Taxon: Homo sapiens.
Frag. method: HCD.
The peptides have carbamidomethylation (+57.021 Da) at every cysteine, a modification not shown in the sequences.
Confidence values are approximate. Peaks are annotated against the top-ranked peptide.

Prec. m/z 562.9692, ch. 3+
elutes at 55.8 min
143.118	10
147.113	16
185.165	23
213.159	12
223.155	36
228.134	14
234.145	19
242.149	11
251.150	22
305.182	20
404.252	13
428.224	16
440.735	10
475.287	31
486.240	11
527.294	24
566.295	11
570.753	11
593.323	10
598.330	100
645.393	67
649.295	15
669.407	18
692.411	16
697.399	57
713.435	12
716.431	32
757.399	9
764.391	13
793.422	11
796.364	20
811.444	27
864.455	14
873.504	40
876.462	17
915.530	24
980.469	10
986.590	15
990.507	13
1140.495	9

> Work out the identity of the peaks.
y1 +K (147.113) | y2 +S (234.145) | y3 +A (305.182) | y4 +V (404.252) | y5 +A (475.287) | y7 +GI (645.393) | y8 +A (716.431) | y9 +C (876.462) | y10 +N (990.507) | b4 (428.224) | b5 +V (527.294) | b6 +A (598.330) | b7 +V (697.399) | b8 +N (811.444) | b9^2 +C (486.240) | a7 (669.407) | int AGI (242.149)

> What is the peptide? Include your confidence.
{"GRVDVAVNCAGIAVASK": "99%"}

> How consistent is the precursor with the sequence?
Compared with the calculated m/z (562.9700), the error amounts to -1.5 ppm.

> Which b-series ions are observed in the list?
b4, b5, b6, b7, b8 and b9.

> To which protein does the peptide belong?
3-hydroxyacyl-CoA dehydrogenase type-2 (HSD17B10, Q99714), residues 83 to 99.